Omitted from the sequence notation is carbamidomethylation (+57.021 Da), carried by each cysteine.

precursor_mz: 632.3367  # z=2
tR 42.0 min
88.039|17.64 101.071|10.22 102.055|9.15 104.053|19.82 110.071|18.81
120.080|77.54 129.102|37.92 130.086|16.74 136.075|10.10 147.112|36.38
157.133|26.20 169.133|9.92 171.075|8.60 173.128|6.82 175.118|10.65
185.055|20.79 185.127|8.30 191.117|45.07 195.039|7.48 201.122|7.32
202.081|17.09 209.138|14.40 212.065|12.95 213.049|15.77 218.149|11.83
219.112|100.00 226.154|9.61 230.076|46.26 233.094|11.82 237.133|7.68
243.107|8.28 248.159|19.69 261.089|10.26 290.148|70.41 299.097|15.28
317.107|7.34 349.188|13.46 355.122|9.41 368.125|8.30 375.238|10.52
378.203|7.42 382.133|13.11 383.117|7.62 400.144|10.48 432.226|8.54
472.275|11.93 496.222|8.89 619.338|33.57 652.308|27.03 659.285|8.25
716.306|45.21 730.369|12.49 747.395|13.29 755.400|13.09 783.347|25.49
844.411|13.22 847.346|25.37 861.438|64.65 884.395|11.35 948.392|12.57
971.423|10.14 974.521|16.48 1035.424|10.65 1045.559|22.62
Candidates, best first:
1) FAAINQGSNITK, 0.99
PTMs: none
Chemical formula: C55H90N16O18
Monoisotopic mass: 1262.6619 Da
Explained intensity: 52%
Protein: Adenylyl cyclase-associated protein (CAP1, A0A671U7N5)
Protein positions: 261-272
Termini: one end was not made by the enzyme
Stretches of unproven order: F1-A2, G7-I10
Assigned peaks:
101.071 → imm Q
120.080 → imm F
129.102 → y1-H2O
130.086 → y1-NH3
147.112 → y1
157.133 → int. AI-CO
185.127 → int. AI
191.117 → a2
202.081 → int. SN
219.112 → b2
243.107 → int. NQ
248.159 → y2
290.148 → b3
619.338 → y6
730.369 → y7-NH3
747.395 → y7
844.411 → y8-NH3
861.438 → y8
974.521 → y9
1045.559 → y10

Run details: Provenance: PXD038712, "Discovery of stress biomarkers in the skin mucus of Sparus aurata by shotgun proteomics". This one is from Sparus aurata. Conditions of this sample: material: skin mucus; treatment: hypoxia. The proteins underwent trypsin digestion. Measurements were performed with Q Exactive as the instrument.